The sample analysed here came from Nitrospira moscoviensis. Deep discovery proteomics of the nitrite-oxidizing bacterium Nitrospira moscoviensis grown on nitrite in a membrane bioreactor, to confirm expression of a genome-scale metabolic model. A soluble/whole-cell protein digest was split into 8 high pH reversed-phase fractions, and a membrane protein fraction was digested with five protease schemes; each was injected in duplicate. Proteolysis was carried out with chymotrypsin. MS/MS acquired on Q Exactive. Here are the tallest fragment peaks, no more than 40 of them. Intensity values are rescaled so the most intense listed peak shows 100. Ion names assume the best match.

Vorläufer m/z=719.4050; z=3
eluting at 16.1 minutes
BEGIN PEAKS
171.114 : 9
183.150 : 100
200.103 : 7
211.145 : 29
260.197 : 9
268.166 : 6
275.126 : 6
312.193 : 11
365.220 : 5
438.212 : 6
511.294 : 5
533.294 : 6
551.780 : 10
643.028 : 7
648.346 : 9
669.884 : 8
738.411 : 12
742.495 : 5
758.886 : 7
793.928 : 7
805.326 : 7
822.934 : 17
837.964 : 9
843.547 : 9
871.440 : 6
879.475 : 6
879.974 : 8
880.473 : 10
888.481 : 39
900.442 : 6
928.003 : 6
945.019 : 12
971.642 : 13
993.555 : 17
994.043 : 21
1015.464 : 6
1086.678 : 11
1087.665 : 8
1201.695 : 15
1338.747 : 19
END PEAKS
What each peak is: y2 +KL 260.197; y6 742.495; y7 +T 843.547; y8 +K 971.642; y9 +D 1086.678; y10 +D 1201.695; y11 +H 1338.747; y11++ 669.884; y12++ +H 738.411; y14++ +AQ 837.964; y15++ +T 888.481; y16++ +I 945.019; y17++ +P 993.555; b2 +GI 171.114; b3 +P 268.166; y13-NH3++ 793.928; y15-H2O++ 879.475; y15-NH3++ 879.974; int IP-CO 183.150; int AQ 200.103; int IP 211.145; int HH 275.126; int PIT 312.193; int TAQH 438.212; int PITAQH 648.346; y15-NH3++ iso1 880.473
Sequence: GIPITAQHHDDKTVRNIKL, 0.99
Molecular formula: C94H158N30O28
Bond coverage: 12 of 18
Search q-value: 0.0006
Measured neutral mass: 2155.193 Da
Order not shown by the fragments: G1-I2, A6-Q7, V14-I17, K18-L19